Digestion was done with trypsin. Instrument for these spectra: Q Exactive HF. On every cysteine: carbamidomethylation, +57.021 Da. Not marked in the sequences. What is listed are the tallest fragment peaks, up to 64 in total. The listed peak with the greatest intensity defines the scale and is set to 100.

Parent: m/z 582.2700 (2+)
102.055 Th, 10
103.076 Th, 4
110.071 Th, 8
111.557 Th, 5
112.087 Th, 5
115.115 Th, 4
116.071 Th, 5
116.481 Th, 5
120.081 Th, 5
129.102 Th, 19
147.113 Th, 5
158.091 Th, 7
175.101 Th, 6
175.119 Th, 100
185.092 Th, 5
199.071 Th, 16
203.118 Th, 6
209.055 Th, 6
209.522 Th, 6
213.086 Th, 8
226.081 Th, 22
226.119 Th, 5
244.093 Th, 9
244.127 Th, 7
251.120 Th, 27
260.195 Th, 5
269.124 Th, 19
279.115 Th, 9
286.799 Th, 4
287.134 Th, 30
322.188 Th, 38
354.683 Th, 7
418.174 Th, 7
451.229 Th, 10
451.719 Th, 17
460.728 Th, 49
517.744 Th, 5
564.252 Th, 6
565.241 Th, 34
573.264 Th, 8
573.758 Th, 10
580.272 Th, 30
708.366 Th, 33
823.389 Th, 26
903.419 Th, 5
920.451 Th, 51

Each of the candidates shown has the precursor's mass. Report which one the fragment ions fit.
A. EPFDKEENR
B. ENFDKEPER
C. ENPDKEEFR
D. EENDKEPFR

Answer: C
b and y ions matched: 2 for A, 5 for B, 11 for C and 3 for D.

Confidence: almost certain, 99%
Peak labels:
| m/z | ion |
|---|---|
| 102.055 | a1 |
| 112.087 | R-NH3 immonium |
| 120.081 | F immonium |
| 158.091 | y1-NH3 |
| 175.119 | y1 |
| 185.092 | PD-CO internal |
| 213.086 | PD internal |
| 226.081 | b2-H2O |
| 244.093 | b2 |
| 244.127 | DK internal |
| 322.188 | y2 |
| 354.683 | y5 2+ |
| 451.229 | y3 |
| 451.719 | y7-H2O 2+ |
| 460.728 | y7 2+ |
| 517.744 | y8 2+ |
| 573.264 | prec-H2O 2+ |
| 573.758 | prec-NH3 2+ |
| 580.272 | y4 |
| 708.366 | y5 |
| 823.389 | y6 |
| 903.419 | y7-NH3 |
| 920.451 | y7 |